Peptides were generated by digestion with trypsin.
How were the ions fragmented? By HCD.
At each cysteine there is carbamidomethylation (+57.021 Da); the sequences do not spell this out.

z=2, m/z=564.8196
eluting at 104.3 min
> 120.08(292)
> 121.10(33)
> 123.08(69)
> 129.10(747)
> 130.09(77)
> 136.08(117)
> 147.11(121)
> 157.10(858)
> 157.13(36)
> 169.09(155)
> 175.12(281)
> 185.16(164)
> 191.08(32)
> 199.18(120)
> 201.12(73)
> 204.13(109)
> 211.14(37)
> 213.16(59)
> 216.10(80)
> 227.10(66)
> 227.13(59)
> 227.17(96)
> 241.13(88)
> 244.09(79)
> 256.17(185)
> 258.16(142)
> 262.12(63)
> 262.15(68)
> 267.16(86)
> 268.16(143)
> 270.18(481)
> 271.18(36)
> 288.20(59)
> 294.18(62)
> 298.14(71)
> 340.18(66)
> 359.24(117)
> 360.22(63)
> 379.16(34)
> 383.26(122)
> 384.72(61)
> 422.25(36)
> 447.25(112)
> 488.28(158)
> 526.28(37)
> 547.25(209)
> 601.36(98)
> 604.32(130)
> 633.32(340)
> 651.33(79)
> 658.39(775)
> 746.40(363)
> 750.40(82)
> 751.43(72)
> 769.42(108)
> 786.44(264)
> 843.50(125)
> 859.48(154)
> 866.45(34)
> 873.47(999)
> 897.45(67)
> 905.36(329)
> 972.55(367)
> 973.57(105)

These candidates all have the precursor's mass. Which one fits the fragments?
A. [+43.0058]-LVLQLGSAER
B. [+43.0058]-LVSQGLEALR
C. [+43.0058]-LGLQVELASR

Result: B, [+43.0058]-LVSQGLEALR.

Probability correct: 0.99
Annotated peaks: 175.12 y1, 288.20 y2, 359.24 y3, 488.28 y4, 601.36 y5, 658.39 y6, 786.44 y7, 873.47 y8, 972.55 y9, 157.10 b1, 256.17 b2, 271.18 y2-NH3, 769.42 y7-NH3, 384.72 y7-H2O++, 129.10 a1, 216.10 int SQ